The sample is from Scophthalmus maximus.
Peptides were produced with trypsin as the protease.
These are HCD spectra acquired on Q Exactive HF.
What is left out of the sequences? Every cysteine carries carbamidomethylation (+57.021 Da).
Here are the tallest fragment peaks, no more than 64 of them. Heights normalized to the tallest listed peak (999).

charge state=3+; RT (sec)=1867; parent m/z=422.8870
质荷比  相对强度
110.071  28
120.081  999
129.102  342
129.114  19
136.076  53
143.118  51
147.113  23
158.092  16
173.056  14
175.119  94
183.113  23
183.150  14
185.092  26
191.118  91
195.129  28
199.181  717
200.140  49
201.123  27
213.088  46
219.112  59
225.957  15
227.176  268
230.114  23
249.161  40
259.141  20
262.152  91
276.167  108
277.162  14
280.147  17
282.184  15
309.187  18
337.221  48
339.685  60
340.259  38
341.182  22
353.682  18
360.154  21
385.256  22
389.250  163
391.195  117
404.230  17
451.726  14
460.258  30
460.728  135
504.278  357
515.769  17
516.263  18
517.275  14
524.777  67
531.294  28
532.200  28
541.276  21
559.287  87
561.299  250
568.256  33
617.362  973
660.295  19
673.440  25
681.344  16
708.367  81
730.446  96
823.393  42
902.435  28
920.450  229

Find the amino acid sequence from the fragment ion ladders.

In neutral form, the 3+ precursor at m/z 422.8870 has a mass of 1265.639 Da.

Take water plus a proton (19.018) as the start and read the y series from the C-terminus:
y1 175.119: +156.101 = R
y2 276.167: +101.048 = T
y3 389.250: +113.083 = L/I
y4 504.278: +115.028 = D
y5 561.299: +57.021 = G
y6 708.367: +147.068 = F
y7 823.393: +115.026 = D
y8 920.450: +97.057 = P
The whole peptide (MH+) lies 346.20 above the last y ion, matching a gap that this step does not resolve

b ladder from the N-terminus, baseline proton = 1.007:
b2 219.112: +218.105 = tentatively A + F, order unknown
b? 559.287: +340.175 = a gap that this step does not resolve

Joining the ladders at b 219.112 and y 920.450: 128.09 = K

So far the sequence reads [gap 218.105]KPDFGDLTR, with masses in place of the unread parts. L is written for L/I.

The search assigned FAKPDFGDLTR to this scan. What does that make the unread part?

FA accounts for the 218.105 gap (calc. 218.106).
Calculated mass 1265.640 Da; observed 1265.639 Da.

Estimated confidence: 99%
Fragment ions:
120.08: imm F
504.28: y4
561.30: y5
920.45: y8
389.25: y3
460.73: y8(2+)
276.17: y2
175.12: y1
191.12: a2
559.29: b5
708.37: y6
524.78: y9(2+)
219.11: b2
200.14: AK internal
213.09: PD internal
823.39: y7
195.13: y3(2+)
902.44: y8-H2O
532.20: PDFGD internal
531.29: a5
185.09: PD-CO internal
341.18: KPD internal
541.28: b5-H2O
360.15: PDF internal
259.14: y2-NH3
129.11: imm R
353.68: b6(2+)
516.26: y9-NH3(2+)
515.77: y9-H2O(2+)
280.15: b5(2+)
158.09: y1-NH3
173.06: GD internal
451.73: y8-H2O(2+)